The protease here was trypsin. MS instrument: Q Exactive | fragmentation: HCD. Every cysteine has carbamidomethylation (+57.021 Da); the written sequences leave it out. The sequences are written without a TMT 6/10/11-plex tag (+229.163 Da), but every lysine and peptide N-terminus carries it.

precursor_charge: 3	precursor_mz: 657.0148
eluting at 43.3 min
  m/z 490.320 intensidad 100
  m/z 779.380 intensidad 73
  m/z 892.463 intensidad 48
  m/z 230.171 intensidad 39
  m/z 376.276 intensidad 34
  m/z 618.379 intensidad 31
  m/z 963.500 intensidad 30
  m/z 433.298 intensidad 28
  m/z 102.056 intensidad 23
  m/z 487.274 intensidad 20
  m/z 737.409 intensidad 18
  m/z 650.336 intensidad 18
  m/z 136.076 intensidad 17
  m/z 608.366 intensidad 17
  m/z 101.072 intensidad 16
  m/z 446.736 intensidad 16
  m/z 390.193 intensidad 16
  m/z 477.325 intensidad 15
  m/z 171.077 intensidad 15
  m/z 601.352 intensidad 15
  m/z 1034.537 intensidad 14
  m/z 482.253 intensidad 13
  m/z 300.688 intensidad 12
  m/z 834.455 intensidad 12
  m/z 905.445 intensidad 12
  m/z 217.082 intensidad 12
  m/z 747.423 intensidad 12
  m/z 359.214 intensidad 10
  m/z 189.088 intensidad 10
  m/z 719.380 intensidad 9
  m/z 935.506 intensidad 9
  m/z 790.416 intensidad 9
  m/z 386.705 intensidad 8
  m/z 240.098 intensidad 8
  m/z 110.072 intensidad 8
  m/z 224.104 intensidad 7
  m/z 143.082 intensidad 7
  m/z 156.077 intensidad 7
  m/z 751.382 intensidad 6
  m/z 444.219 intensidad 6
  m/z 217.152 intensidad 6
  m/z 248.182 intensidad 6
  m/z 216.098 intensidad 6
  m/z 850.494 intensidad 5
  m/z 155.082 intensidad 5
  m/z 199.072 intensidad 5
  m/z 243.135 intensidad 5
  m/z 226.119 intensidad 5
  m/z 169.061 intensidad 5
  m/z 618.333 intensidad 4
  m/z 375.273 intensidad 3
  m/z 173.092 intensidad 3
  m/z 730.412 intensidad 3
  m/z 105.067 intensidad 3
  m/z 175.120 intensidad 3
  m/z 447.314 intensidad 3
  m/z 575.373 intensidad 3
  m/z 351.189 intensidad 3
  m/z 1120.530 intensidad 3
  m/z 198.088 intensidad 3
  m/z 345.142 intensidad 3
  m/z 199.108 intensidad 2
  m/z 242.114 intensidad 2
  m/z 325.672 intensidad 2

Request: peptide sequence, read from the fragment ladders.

From precursor m/z 657.0148 and charge 3+, the neutral mass comes to 1968.023 Da.

Series: y; read from: C-terminus; start: water plus a proton (19.018):
y1 376.276: +357.258 = K(+229.16)
y2 433.298: +57.022 = G
y3 490.320: +57.022 = G
y4 618.379: +128.059 = Q
y5 747.423: +129.044 = E
y6 834.455: +87.032 = S
y7 935.506: +101.051 = T
Beyond the last y ion, up to the whole peptide (MH+): 1033.52 = a stretch of undetermined residues

b ions read from the N-terminal end; the starting point is a proton (1.007):
b1 359.214: +358.207 = E with the terminal +229.16
b2 487.274: +128.060 = Q
b3 650.336: +163.062 = Y
b4 779.380: +129.044 = E
b5 892.463: +113.083 = L/I
b6 963.500: +71.037 = A
b7 1034.537: +71.037 = A

The peptide in the match is EQYELAATSEQGGK, at 1968.021 Da by calculation. Telling L from I takes more than these masses.

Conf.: 99%
Fragment assignments:
| m/z | ion |
|---|---|
| 376.276 | y1 |
| 433.298 | y2 |
| 217.152 | y2^2 |
| 490.320 | y3 |
| 618.379 | y4 |
| 747.423 | y5 |
| 834.455 | y6 |
| 935.506 | y7 |
| 359.214 | b1 |
| 487.274 | b2 |
| 650.336 | b3 |
| 779.380 | b4 |
| 892.463 | b5 |
| 963.500 | b6 |
| 1034.537 | b7 |
| 601.352 | y4-17 |
| 751.382 | a4 |
| 143.082 | AA internal |
| 155.082 | AT-18 internal |
| 171.077 | TS-18 internal |
| 173.092 | AT internal |
| 189.088 | TS internal |
| 199.072 | SE-18 internal |
| 217.082 | SE internal |
| 243.135 | EL internal |
| 345.142 | SEQ internal |
| 101.072 | Q immonium |
| 102.056 | E immonium |
| 136.076 | Y immonium |
| 230.171 | cleaved tag |